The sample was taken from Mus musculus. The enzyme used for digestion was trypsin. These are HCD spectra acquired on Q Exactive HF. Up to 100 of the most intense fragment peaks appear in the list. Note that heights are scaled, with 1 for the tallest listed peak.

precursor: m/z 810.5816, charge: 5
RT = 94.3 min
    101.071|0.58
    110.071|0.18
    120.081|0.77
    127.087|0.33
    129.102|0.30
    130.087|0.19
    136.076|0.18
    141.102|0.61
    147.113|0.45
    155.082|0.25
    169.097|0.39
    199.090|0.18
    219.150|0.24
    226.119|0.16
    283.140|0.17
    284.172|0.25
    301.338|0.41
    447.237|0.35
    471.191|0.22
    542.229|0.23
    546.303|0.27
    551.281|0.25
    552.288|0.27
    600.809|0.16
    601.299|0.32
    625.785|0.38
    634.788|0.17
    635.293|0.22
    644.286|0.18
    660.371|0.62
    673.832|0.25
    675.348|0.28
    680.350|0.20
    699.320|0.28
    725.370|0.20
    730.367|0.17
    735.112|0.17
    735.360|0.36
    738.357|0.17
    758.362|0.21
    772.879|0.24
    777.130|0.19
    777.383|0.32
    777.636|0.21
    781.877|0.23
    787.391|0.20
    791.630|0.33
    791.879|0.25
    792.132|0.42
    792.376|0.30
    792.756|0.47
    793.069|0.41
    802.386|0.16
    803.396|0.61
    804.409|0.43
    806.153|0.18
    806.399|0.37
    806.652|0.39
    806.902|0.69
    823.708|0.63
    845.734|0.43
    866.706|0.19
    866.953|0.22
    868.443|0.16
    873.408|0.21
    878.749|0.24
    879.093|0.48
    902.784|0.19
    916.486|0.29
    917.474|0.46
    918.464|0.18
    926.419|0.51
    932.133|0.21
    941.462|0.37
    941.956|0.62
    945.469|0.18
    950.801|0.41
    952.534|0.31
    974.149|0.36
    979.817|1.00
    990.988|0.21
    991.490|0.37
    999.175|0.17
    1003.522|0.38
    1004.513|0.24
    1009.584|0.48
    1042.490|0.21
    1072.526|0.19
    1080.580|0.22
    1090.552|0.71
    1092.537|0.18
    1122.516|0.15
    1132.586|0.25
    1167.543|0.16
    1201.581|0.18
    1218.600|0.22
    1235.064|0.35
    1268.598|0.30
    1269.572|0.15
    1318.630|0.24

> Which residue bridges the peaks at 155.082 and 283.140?
The spacing of 128.058 matches glutamine (Q), whose residue mass is 128.059.

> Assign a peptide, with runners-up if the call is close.
- GPQLFHMDPSGTFVQCDARAIGSASEGAQSSLQEVYHK (99%)

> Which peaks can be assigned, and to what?
| m/z | ion |
|---|---|
| 147.113 | y_1 |
| 284.172 | y_2 |
| 447.237 | y_3 |
| 546.303 | y_4 |
| 675.348 | y_5 |
| 803.396 | y_6 |
| 916.486 | y_7 |
| 1003.522 | y_8 |
| 1090.552 | y_9 |
| 1218.600 | y_10 |
| 673.832 | y_12 2+ |
| 738.357 | y_13 2+ |
| 781.877 | y_14 2+ |
| 730.367 | y_21 3+ |
| 845.734 | y_24 3+ |
| 878.749 | y_25 3+ |
| 155.082 | b_2 |
| 283.140 | b_3 |
| 680.350 | b_6 |
| 926.419 | b_8 |
| 1167.543 | b_11 |
| 634.788 | b_12 2+ |
| 873.408 | b_16 2+ |
| 1201.581 | b_35 3+ |
| 129.102 | y_1-H2O |
| 130.087 | y_1-NH3 |
| 1072.526 | y_9-H2O |
| 600.809 | y_10-H2O 2+ |
| 601.299 | y_10-NH3 2+ |
| 772.879 | y_14-H2O 2+ |
| 625.785 | b_12-H2O 2+ |
| 699.320 | b_13-H2O 2+ |
| 1235.064 | b_24-H2O 2+ |
| 127.087 | a_2 |
| 101.071 | Q immonium |
| 110.071 | H immonium |
| 120.081 | F immonium |
| 136.076 | Y immonium |
| 635.293 | b_12 2+ isotope |

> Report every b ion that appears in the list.
b2, b3, b6, b8, b11, b12, b16 and b35.

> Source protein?
Proteasome subunit alpha type-5 (Psma5, Q9Z2U1), residues 150 to 187.

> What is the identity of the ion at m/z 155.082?
For m/z 155.082, the assignment is b_2: the first 2 residues (GP), charge 1+.

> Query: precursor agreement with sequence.
m/z calculated: 810.5841. Resulting error: -3.1 ppm.